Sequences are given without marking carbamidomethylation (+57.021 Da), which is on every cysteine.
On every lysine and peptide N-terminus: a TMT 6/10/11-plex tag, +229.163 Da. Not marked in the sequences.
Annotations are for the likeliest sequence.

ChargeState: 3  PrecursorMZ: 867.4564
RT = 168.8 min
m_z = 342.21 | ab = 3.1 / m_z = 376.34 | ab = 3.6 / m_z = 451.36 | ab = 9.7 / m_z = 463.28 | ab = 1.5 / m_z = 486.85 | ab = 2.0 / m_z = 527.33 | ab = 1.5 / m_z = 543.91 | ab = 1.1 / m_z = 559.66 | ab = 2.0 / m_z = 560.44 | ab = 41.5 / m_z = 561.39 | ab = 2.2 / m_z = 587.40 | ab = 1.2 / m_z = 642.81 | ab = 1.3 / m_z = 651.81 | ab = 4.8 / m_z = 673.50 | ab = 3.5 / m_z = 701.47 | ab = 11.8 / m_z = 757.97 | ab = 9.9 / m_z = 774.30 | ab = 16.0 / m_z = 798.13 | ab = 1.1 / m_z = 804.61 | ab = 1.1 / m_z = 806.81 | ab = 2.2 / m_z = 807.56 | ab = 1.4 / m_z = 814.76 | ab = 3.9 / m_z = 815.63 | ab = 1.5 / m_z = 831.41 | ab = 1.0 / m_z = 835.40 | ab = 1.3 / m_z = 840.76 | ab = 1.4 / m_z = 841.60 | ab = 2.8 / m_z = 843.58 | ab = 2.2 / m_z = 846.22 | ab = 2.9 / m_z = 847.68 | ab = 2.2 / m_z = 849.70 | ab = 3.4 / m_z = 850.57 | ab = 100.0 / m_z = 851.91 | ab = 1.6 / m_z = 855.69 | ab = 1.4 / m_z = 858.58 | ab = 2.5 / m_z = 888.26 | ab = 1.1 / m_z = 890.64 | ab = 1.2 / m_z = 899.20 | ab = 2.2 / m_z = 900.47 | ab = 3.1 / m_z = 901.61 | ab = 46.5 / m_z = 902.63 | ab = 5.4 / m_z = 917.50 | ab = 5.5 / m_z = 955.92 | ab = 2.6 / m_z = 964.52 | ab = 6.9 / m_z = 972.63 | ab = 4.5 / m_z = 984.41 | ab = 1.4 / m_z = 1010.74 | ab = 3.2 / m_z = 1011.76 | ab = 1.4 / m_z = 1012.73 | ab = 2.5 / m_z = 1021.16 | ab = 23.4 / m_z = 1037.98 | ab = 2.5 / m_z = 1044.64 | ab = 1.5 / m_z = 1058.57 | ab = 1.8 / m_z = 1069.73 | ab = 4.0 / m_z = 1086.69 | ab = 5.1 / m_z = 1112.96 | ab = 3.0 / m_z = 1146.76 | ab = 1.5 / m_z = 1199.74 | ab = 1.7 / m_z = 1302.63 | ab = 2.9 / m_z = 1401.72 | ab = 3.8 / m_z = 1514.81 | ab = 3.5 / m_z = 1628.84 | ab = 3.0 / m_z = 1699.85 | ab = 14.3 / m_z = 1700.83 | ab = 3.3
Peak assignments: 376.34: y1 +K; 560.44: y3 +PS; 673.50: y4 +L; 901.61: y6 +PM; 451.36: y6++; 972.63: y7 +A; 1086.69: y8 +N; 1199.74: y9 +L; 1058.57: b7; 1302.63: b9 +DE; 651.81: b9++; 1401.72: b10 +V; 701.47: b10++; 1514.81: b11 +L; 757.97: b11++; 1628.84: b12 +N; 1699.85: b13 +A; 850.57: b13++; 899.20: b14++ +P; 964.52: b15++ +M; 1021.16: b16++ +L; 841.60: b13-H2O++; 561.39: y3 M+1; 902.63: y6 M+1; 1700.83: b13 M+1
First choice: VIDEQDEDEVLNAPMLPSK
How sure: 0.99
Modifications: only the fixed ones
Elemental formula: C107[13C]8H188N24[15N]2O39S
Calculated monoisotopic mass: 2599.3457 Da
Precursor error: +0.6 ppm
Explained intensity: 77%
Cleavages seen: 10 of 18
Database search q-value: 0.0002
Taxon: Homo sapiens
Order taken from the database: V1-E7, D8-E9, P17-S18

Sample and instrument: Sample from Homo sapiens. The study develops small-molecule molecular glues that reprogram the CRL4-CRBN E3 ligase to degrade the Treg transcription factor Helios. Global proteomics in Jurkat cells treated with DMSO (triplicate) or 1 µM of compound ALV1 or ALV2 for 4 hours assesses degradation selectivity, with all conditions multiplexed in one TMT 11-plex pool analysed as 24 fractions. The sample: run type: fraction series; strain: Jurkat; material: cells; health: T-cell acute lymphoblastic leukemia cell line; time: 4 hours; tmt channels: vehicle (DMSO) x3, ALV1 1 µM, ALV2 1 µM; fraction: 15. Enzymatic digestion was performed using trypsin. Setup: Orbitrap Fusion Lumos, CID. Fragment masses are of low resolution, good to about 0.5 m/z.